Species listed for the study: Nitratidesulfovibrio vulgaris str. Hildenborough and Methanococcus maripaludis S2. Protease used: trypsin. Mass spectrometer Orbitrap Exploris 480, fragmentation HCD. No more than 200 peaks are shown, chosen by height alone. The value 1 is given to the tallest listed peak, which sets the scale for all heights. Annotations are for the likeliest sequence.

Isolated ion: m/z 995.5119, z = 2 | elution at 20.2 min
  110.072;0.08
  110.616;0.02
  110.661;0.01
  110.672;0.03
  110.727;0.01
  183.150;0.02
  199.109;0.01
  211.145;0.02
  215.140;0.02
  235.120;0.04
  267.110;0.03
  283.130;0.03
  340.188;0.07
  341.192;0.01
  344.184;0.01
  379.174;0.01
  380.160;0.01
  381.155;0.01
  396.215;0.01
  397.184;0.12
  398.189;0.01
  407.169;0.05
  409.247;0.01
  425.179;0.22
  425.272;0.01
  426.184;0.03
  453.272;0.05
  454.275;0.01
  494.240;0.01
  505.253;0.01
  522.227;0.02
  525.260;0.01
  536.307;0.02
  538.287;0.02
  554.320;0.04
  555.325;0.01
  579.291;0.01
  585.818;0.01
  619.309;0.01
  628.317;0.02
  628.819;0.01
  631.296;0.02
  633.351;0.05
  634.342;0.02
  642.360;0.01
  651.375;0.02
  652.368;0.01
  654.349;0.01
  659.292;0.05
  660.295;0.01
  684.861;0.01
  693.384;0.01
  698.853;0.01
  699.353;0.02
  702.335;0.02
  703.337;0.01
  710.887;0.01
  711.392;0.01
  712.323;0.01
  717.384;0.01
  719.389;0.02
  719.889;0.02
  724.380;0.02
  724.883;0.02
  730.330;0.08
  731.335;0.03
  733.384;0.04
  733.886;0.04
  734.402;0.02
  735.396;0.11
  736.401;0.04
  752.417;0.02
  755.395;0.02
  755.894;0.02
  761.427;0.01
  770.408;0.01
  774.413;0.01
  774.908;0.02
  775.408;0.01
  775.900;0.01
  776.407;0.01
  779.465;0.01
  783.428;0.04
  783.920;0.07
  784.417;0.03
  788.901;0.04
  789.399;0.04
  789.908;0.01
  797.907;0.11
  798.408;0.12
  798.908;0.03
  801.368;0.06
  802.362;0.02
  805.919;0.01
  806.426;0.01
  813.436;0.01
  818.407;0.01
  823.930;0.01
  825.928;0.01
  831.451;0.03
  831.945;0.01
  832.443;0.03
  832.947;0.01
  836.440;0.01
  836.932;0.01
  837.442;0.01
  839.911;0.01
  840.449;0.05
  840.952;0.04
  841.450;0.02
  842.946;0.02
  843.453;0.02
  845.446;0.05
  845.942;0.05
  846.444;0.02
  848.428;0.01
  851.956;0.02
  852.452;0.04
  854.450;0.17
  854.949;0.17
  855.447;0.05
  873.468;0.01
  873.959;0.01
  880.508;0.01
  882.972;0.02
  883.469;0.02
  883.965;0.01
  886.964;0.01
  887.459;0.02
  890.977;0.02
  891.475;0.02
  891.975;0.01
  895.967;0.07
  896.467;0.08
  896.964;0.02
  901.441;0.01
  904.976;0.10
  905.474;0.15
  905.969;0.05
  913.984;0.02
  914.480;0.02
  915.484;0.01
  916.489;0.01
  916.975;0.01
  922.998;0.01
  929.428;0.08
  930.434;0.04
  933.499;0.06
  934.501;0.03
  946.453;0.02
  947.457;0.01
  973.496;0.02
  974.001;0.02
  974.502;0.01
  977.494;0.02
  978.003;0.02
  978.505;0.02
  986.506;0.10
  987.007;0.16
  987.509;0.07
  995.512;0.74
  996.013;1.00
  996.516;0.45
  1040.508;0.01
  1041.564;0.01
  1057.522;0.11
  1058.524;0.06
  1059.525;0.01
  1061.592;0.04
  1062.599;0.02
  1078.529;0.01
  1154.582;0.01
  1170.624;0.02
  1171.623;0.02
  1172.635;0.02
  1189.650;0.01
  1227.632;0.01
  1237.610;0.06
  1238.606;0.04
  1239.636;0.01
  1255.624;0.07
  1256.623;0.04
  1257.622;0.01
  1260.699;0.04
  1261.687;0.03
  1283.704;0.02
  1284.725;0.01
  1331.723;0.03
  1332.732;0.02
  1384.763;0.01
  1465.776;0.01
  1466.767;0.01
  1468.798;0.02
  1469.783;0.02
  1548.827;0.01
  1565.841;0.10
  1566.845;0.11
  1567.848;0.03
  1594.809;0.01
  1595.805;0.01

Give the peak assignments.
immonium H (110.072), internal PL-CO (183.150), internal PT (199.109), internal PL (211.145), internal LT (215.140), internal HP (235.120), internal EH (267.110), y2 (283.130), internal PLE (340.188), internal PLE M+1 (341.192), internal ELT (344.184), y3 (396.215), a4 (397.184), a4 M+1 (398.189), b4-H2O (407.169), internal PTPL (409.247), b4 (425.179), b4 M+1 (426.184), internal PLEL (453.272), internal PLEL M+1 (454.275), internal PHAAQ (505.253), y4 (525.260), internal PTPLE (538.287), internal PLELT (554.320), internal PLELT M+1 (555.325), b12-H2O^2 (619.309), b12^2 (628.317), b12^2 M+1 (628.819), a6 (631.296), internal PHAAQK (633.351), internal PTPLEL (651.375), b6 (659.292), b6 M+1 (660.295), a7 (702.335), a7 M+1 (703.337), b7-H2O (712.323), y6-H2O (717.384), b14-H2O^2 (724.380), b14-H2O^2 M+1 (724.883), b7 (730.330), b7 M+1 (731.335), b14^2 (733.384), b14^2 M+1 (733.886), y6 (735.396), y6 M+1 (736.401), y14-H2O^2 (774.413), y14-NH3^2 (774.908), y14-NH3^2 M+1 (775.408), y14^2 (783.428), b15-H2O^2 (788.901), b15-H2O^2 M+1 (789.399), b15-H2O^2 M+2 (789.908), b15^2 (797.907), b15^2 M+1 (798.408), b15^2 M+2 (798.908), b8 (801.368), y7 (836.440), y7 M+1 (837.442), y15-H2O^2 (842.946), y15-H2O^2 M+1 (843.453), b16-H2O^2 (845.446), b16-H2O^2 M+1 (845.942), b16-H2O^2 M+2 (846.444), y15^2 (851.956), y15^2 M+1 (852.452), b16^2 (854.450), b16^2 M+1 (854.949), b16^2 M+2 (855.447), b17-H2O^2 (895.967), b17-NH3^2 (896.467), b17-NH3^2 M+1 (896.964), b17^2 (904.976), b17^2 M+1 (905.474), b17^2 M+2 (905.969), b9 (929.428), b9 M+1 (930.434), y8 (933.499), y8 M+1 (934.501), precursor-H2O^2 (986.506), precursor-H2O^2 M+1 (987.007), precursor-H2O^2 M+2 (987.509), precursor^2 (995.512), precursor^2 M+1 (996.013), precursor^2 M+2 (996.516), b10 (1057.522), b10 M+1 (1058.524), b10 M+2 (1059.525), y9 (1061.592), y9 M+1 (1062.599), b11 (1154.582), y10 (1189.650), a12 (1227.632), b12-H2O (1237.610), b12-H2O M+1 (1238.606), b12 (1255.624), b12 M+1 (1256.623), b12 M+2 (1257.622), y11 (1260.699), y12 (1331.723), y12 M+1 (1332.732), y13 (1468.798), y14 (1565.841), y14 M+1 (1566.845), y14 M+2 (1567.848), b15 (1594.809), b15 M+1 (1595.805)

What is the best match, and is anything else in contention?
GTEHPHAAQKPTPLELTY - 99%